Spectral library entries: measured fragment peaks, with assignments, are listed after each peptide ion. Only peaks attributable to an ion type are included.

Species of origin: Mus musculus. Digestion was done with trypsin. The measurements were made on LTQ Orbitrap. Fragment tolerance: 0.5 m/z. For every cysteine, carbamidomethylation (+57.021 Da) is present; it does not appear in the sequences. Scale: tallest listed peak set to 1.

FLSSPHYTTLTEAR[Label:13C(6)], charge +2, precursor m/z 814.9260
<pre>
> 252.18 ... 0.091 "y2"
> 261.04 ... 0.029 "b2"
> 549.16 ... 0.232 "y9++"
> 588.79 ... 0.123 "y10-H2O++"
> 595.28 ... 0.072 "y5"
> 597.68 ... 0.335 "y10++"
> 641.16 ... 0.085 "a6 or y11++"
> 651.22 ... 0.031 "b6-H2O"
> 669.28 ... 0.071 "b6"
> 675.80 ... 0.120 "y12-H2O++"
> 684.77 ... 0.337 "y12++"
> 696.37 ... 0.124 "y6"
> 741.39 ... 0.107 "y13++"
> 779.18 ... 0.054 "y7-H2O"
> 780.37 ... 0.028 "y7-H2O isotope"
> 797.11 ... 1.000 "y7"
> 805.76 ... 0.179 "prec-H2O++"
> 933.07 ... 0.029 "b8"
> 960.27 ... 0.481 "y8"
> 961.41 ... 0.057 "y8 isotope"
> 1097.38 ... 0.184 "y9"
> 1147.45 ... 0.036 "b10"
> 1194.39 ... 0.585 "y10"
> 1195.52 ... 0.105 "y10 isotope"
> 1248.39 ... 0.028 "b11"
> 1281.32 ... 0.081 "y11"
> 1359.34 ... 0.087 "b12-H2O"
> 1368.44 ... 0.176 "y12"
> 1377.39 ... 0.185 "b12"
> 1448.33 ... 0.040 "b13"
</pre>
Match confidence: 0.99